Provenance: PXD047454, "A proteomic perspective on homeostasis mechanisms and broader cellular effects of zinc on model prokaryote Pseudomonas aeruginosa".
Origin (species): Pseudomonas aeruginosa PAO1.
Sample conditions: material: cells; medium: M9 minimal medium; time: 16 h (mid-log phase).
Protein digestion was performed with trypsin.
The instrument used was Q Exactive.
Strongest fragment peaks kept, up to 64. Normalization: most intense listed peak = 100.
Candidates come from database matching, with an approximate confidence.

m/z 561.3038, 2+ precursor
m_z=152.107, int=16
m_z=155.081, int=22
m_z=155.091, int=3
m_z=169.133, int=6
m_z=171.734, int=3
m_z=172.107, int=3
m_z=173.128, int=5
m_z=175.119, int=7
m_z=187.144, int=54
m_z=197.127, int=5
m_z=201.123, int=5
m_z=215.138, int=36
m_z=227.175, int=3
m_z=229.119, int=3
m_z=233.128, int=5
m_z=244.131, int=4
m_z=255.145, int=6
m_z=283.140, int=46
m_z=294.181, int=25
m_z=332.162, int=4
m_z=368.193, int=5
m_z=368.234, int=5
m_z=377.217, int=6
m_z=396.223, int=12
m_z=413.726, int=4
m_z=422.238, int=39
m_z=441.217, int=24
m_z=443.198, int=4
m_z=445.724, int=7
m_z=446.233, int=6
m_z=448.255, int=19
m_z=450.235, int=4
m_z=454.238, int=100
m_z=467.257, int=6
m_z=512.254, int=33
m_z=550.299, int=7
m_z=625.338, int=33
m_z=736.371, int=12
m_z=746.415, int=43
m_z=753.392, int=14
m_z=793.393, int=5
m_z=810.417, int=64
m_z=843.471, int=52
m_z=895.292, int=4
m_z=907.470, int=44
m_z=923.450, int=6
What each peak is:
mz,ion
155.081,int PG
187.144,a2
197.127,b2-H2O
215.138,b2
283.140,int PGQ
294.181,y2
332.162,int LAM[Oxidation]
377.217,y3-CH4SO
396.223,int PGQL
422.238,y8-CH4SO^2
441.217,y3
445.724,y8-NH3^2
448.255,y4-CH4SO
454.238,y8^2
467.257,int PGQLA
512.254,y4
625.338,y5
736.371,y6-NH3
746.415,y7-CH4SO
753.392,y6
793.393,y7-NH3
810.417,y7
843.471,y8-CH4SO
907.470,y8
Proposed peptides:
  LTPGQLAM[Oxidation]FK (confidence 0.99)
Modified residues: oxidation on M8 | Elemental formula: C51H84N12O14S | Calculated mass: 1120.5951 Da | Precursor error: -1.8 ppm | Share of listed intensity explained: 86% | Bonds covered: 7 of 9 | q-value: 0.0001 | Protein: Uncharacterized protein PA3922 (PA3922, Q9HX91) | Measured neutral mass: 1120.593 Da